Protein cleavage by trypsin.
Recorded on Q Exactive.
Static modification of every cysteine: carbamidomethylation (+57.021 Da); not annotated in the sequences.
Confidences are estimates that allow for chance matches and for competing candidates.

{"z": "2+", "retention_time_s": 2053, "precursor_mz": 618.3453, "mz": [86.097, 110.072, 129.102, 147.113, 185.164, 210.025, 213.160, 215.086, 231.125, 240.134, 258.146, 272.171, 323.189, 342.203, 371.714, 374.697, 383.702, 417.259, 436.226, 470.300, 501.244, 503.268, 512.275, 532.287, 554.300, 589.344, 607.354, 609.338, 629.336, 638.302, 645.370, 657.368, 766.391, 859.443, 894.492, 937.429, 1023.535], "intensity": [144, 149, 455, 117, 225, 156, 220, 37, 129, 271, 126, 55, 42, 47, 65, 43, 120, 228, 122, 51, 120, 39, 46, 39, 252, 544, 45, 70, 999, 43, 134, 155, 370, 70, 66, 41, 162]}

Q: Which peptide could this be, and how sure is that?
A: LVEKHPDGGRK (0.99)

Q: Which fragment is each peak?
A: 86.10 immonium L/I, 110.07 immonium H, 129.10 y(1)-H2O, 147.11 y(1), 185.16 a(2), 213.16 b(2), 240.13 int. EK-H2O, 258.15 int. EK, 342.20 b(3), 374.70 y(7)-H2O++, 383.70 y(7)++, 417.26 y(4), 470.30 b(4), 503.27 y(9)-H2O++, 512.28 y(9)++, 532.29 y(5), 589.34 b(5)-H2O, 607.35 b(5), 609.34 precursor-H2O++, 629.34 y(6), 766.39 y(7), 859.44 b(8)-NH3, 894.49 y(8), 1023.54 y(9)

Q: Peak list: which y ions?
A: y1, y4, y5, y6, y7, y8 and y9.